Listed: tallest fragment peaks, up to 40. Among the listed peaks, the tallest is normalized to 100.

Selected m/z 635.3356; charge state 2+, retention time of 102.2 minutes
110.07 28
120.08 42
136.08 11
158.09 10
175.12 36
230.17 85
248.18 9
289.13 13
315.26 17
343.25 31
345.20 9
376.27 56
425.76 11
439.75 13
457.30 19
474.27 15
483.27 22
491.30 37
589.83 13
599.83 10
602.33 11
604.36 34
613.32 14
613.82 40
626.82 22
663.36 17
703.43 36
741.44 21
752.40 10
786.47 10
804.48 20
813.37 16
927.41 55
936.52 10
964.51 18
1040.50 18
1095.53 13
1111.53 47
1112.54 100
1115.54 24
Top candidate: (+229.16)-LNFVTC(+57.02)MR (confident, 99%)
Elemental formula: C52[13C]4H93N14[15N]O14S2
Theoretical neutral mass: 1268.6572 Da
Explained intensity: 46%
Bond coverage: 7 of 7
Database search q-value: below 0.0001
Ion assignments: 175.12 = y1; 813.37 = y6; 927.41 = y7; 343.25 = b1; 457.30 = b2; 604.36 = b3; 703.43 = b4; 804.48 = b5; 964.51 = b6; 158.09 = y1-NH3; 289.13 = y2-NH3; 786.47 = b5-H2O; 315.26 = a1; 936.52 = a6; 626.82 = precursor-NH3++; 120.08 = Imm-F; 230.17 = intact tag

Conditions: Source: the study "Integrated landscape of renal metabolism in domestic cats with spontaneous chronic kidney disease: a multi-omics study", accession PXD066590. The sample under study is from Felis catus. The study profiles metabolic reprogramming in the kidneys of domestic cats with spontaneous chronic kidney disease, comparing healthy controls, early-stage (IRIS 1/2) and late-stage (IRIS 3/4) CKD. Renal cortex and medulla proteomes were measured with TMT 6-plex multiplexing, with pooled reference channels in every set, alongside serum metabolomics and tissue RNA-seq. Experimental condition: material: kidney cortex. Digest: trypsin. Instrument: Orbitrap Fusion Lumos.